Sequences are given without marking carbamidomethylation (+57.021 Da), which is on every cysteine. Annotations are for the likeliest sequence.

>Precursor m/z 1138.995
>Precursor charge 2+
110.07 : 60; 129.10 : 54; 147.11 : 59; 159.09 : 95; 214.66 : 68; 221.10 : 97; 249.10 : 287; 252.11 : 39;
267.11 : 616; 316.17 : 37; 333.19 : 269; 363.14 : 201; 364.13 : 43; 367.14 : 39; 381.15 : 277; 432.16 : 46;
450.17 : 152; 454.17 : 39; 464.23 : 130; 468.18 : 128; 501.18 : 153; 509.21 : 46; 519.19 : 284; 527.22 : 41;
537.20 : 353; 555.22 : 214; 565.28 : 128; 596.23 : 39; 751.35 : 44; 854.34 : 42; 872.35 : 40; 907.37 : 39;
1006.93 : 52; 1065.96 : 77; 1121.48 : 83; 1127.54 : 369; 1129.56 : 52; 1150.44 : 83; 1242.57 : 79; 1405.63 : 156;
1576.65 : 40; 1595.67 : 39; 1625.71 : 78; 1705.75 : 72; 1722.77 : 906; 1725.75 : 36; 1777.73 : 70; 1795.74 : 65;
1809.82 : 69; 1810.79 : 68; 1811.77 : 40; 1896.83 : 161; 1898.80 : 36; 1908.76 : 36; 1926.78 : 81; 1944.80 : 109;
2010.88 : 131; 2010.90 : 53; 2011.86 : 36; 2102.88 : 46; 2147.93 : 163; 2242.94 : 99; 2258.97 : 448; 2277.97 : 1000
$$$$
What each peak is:
ion	m/z
y13	1722.77
b2	267.11
y8	1127.54
b5-18	537.20
b2-18	249.10
b3	381.15
y2	333.19
b5	555.22
b3-18	363.14
y17	2147.93
y15	1896.83
y10	1405.63
b4-18	450.17
y16	2010.88
y3	464.23
b4	468.18
y4	565.28
b16	1944.80
immonium W	159.09
b10	1150.44
b16-18	1926.78
y9	1242.57
y12	1625.71
y13-17	1705.75
b15-18	1795.74
immonium H	110.07
y1	147.11
y1-18	129.10
b9-18(2+)	509.21
y5	751.35
b8-18	854.34
a5	527.22
b8	872.35
PGYYD internal	596.23
HN internal	252.11
b15(2+)	907.37
y2-17	316.17
First choice: EHNSSPGYYDGRYWTMWK
How sure: near certain, 99%
Mods: none
Monoisotopic mass: 2275.9745 Da
Intensity explained: 65%
Precursor neutral mass: 2275.975 Da

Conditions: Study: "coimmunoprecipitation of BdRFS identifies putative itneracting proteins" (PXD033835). Taxon: Brachypodium distachyon. Recorded for this sample: material: leaf; health: healthy; extract: co-immunoprecipitation eluate, in-gel trypsin digest. Proteolysis: trypsin. Instrument: Q Exactive HF. The software merged each recognised isotope cluster into one peak at charge 1.